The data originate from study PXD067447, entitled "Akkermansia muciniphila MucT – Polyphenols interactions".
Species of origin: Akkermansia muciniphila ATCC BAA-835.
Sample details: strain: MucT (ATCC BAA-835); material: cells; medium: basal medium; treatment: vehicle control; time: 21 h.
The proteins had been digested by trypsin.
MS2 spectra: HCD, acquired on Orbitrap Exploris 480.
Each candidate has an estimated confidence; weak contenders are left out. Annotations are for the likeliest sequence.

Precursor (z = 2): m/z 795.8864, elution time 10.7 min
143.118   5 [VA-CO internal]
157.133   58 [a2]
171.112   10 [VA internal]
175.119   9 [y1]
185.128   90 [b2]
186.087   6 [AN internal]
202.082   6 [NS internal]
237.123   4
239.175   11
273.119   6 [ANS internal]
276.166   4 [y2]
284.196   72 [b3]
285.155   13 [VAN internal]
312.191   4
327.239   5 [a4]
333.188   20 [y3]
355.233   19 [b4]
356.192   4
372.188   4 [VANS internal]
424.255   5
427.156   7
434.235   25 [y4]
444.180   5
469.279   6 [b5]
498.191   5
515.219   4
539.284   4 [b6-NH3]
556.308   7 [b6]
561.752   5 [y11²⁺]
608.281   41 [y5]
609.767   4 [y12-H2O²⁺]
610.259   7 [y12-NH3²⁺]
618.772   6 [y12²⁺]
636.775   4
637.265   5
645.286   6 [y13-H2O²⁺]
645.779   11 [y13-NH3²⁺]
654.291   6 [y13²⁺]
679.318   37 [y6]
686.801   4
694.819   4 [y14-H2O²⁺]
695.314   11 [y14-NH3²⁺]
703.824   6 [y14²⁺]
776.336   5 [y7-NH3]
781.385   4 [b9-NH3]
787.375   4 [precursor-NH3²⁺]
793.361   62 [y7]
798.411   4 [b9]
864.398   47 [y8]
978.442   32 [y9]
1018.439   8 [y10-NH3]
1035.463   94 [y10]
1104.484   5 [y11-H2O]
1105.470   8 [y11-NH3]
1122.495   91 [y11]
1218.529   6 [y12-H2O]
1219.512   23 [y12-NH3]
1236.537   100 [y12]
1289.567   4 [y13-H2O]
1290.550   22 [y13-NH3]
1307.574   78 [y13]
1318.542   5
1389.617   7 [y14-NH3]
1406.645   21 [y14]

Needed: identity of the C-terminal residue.
Arginine, i.e. R.

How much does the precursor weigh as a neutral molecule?
From (m/z − 1.00728) × 2 we get 1589.758 Da.

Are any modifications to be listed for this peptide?
Yes, the peptide carries propionamide on C12.

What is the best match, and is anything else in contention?
AIVANSGNANAC(pam)TGTR
Match probability: 90%

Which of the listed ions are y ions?
y1, y2, y3, y4, y5, y6, y7, y8, y9, y10, y11, y12, y13 and y14.

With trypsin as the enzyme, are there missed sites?
Count: 0.

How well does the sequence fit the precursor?
The calculated m/z equals 795.8863; accordingly, the error equals +0.2 ppm.